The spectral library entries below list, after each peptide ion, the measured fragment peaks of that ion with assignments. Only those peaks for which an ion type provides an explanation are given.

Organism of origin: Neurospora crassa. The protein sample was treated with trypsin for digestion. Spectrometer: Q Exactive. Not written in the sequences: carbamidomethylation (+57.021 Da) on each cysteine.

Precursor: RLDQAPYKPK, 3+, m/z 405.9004
moz = 101.071 | h = 12 | id = immonium Q
moz = 112.088 | h = 5 | id = immonium R-NH3
moz = 129.103 | h = 100 | id = y1-H2O
moz = 130.087 | h = 6 | id = y1-NH3
moz = 136.076 | h = 64 | id = immonium Y
moz = 147.113 | h = 17 | id = y1
moz = 193.110 | h = 5 | id = b3++
moz = 226.155 | h = 22 | id = y2-H2O
moz = 244.166 | h = 48 | id = y2
moz = 270.192 | h = 4 | id = b2
moz = 316.691 | h = 13 | id = y5++
moz = 372.260 | h = 12 | id = y3
moz = 385.220 | h = 85 | id = b3
moz = 389.218 | h = 14 | id = int PYK
moz = 496.250 | h = 6 | id = b4-NH3
moz = 513.279 | h = 79 | id = b4
moz = 535.327 | h = 7 | id = y4
moz = 556.319 | h = 12 | id = a5
moz = 584.314 | h = 7 | id = b5
moz = 632.377 | h = 22 | id = y5
Probability correct: 0.99

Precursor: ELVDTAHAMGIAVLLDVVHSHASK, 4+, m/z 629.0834
moz = 102.056 | h = 13 | id = a1
moz = 104.054 | h = 10 | id = immonium M
moz = 110.072 | h = 54 | id = immonium H
moz = 129.103 | h = 43 | id = y1-H2O
moz = 130.087 | h = 18 | id = y1-NH3
moz = 147.113 | h = 33 | id = y1
moz = 215.140 | h = 100 | id = a2
moz = 225.124 | h = 18 | id = b2-H2O
moz = 234.145 | h = 21 | id = y2
moz = 243.134 | h = 25 | id = b2
moz = 284.198 | h = 14 | id = int IAV
moz = 305.183 | h = 16 | id = y3
moz = 342.203 | h = 22 | id = b3
moz = 432.742 | h = 10 | id = y8++
moz = 442.239 | h = 15 | id = y4
moz = 490.254 | h = 13 | id = y9++
moz = 529.275 | h = 35 | id = y5
moz = 546.794 | h = 20 | id = y10++
moz = 603.337 | h = 14 | id = y11++
moz = 666.336 | h = 51 | id = y6
moz = 748.364 | h = 19 | id = b7-H2O
moz = 765.405 | h = 40 | id = y7
moz = 819.401 | h = 20 | id = b8-H2O
moz = 864.472 | h = 21 | id = y8
moz = 950.445 | h = 14 | id = b9-H2O
moz = 979.498 | h = 52 | id = y9
moz = 1007.465 | h = 35 | id = b10-H2O
moz = 1092.575 | h = 33 | id = y10
moz = 1205.658 | h = 16 | id = y11
Probability correct: 0.99